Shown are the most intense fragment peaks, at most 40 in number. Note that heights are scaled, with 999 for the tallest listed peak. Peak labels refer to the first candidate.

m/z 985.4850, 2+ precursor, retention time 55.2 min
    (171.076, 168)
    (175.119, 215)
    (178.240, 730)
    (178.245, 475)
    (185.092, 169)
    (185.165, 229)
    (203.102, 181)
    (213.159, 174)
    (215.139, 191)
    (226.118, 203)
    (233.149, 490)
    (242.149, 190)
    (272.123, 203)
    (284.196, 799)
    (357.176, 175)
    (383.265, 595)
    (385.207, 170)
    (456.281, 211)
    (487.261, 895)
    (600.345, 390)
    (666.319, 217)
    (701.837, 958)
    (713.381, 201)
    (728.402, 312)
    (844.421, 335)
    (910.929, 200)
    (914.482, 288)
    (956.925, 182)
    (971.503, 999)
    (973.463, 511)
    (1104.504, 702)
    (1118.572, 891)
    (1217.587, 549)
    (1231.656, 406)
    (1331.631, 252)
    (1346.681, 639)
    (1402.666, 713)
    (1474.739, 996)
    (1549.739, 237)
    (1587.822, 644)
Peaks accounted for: 215.139 (y2-18), 226.118 (b2-18), 233.149 (y2), 456.281 (b4), 666.319 (b11^2), 701.837 (b12^2), 713.381 (b6), 844.421 (b7), 910.929 (b16-18^2), 973.463 (b8), 1104.504 (b9), 1217.587 (b10), 1331.631 (b11), 1402.666 (b12), 1549.739 (b13)
Putative IDs:
1. KDVLQEMEMLNAFSTTI | confident
Mods: none
Molecular formula: C85H140N20O29S2
Monoisotopic mass: 1968.9537 Da
Precursor error: +0.9 ppm
Intensity explained: 35%
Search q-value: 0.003
Source protein: Vesicle-fusing ATPase (NSF, P46459)
Organism: Homo sapiens
Cleavage: one end was not made by the enzyme

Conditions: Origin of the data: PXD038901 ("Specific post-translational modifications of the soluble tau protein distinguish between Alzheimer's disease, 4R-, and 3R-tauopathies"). The sample was sourced from Homo sapiens. Sample conditions: material: post mortem brain cortex. For digestion, trypsin was used. The instrument in this experiment was Orbitrap Fusion Lumos; ions were fragmented by HCD.